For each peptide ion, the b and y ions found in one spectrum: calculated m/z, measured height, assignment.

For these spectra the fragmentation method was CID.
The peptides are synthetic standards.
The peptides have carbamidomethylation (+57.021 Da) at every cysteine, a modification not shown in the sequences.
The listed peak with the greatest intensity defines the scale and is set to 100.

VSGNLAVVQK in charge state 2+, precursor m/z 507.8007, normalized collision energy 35
1. 544.345,100 "y5"
2. 828.494,86 "y8"
3. 374.240,50 "y3"
4. 473.308,41 "y4"
5. 915.526,32 "y9"
6. 471.256,29 "b5"
7. 657.429,26 "y6"
8. 187.108,19 "b2"
9. 641.362,19 "b7"
10. 542.293,14 "b6"
11. 275.171,13 "y2"
12. 868.489,13 "b9"
13. 358.172,12 "b4"
14. 458.267,11 "y9²⁺"
15. 771.472,11 "y7"
16. 740.430,8 "b8"
17. 414.751,4 "y8²⁺"
18. 147.113,3 "y1"
19. 244.129,1 "b3"
20. 386.240,1 "y7²⁺"
21. 329.218,1 "y6²⁺"

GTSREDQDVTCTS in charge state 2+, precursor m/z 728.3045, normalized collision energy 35
1. 988.433,100 "b9"
2. 1089.481,39 "b10"
3. 468.176,35 "y4"
4. 675.783,34 "b12²⁺"
5. 625.259,20 "b11²⁺"
6. 367.128,15 "y3"
7. 1249.511,14 "b11"
8. 774.338,13 "b7"
9. 889.365,10 "b8"
10. 646.279,9 "b6"
11. 682.271,9 "y6"
12. 810.330,7 "y7"
13. 567.244,5 "y5"
14. 545.244,5 "b10²⁺"
15. 531.252,4 "b5"
16. 494.720,3 "b9²⁺"
17. 649.270,3 "y11²⁺"
18. 925.357,2 "y8"
19. 402.210,1 "b4"
20. 1054.399,1 "y9"
21. 207.098,1 "y2"
22. 605.754,1 "y10²⁺"
23. 1210.500,1 "y10"
24. 699.794,1 "y12²⁺"
25. 445.186,1 "b8²⁺"
26. 1297.532,1 "y11"
27. 246.108,1 "b3"

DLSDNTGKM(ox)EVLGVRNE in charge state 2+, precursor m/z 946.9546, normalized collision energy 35
1. 915.489,100 "y8"
2. 889.441,17 "y16²⁺"
3. 574.294,11 "y5"
4. 731.870,10 "y13²⁺"
5. 687.378,10 "y6"
6. 418.204,5 "y3"
7. 1062.525,5 "y9"
8. 786.447,5 "y7"
9. 832.899,4 "y15²⁺"
10. 873.428,4 "b16²⁺"
11. 1247.641,4 "y11"
12. 816.406,3 "b15²⁺"
13. 1319.615,2 "b12"
14. 789.383,2 "y14²⁺"
15. 1206.531,2 "b11"
16. 1190.620,2 "y10"
17. 1475.705,1 "b14"
18. 646.268,1 "b6"
19. 1348.689,1 "y12"
20. 1107.462,1 "b10"
21. 517.273,1 "y4"
22. 674.848,1 "y12²⁺"
23. 831.384,1 "b8"
24. 978.420,1 "b9"
25. 703.289,1 "b7"
26. 624.324,1 "y11²⁺"
27. 545.220,1 "b5"
28. 1462.732,1 "y13"
29. 1376.636,1 "b13"
30. 431.177,1 "b4"
31. 1577.759,1 "y14"
32. 554.235,1 "b10²⁺"
33. 1664.791,1 "y15"
34. 458.248,1 "y8²⁺"
35. 595.814,1 "y10²⁺"
36. 316.150,1 "b3"
37. 660.311,1 "b12²⁺"
38. 738.356,1 "b14²⁺"
39. 489.713,1 "b9²⁺"
40. 1631.806,1 "b15"
41. 416.196,1 "b8²⁺"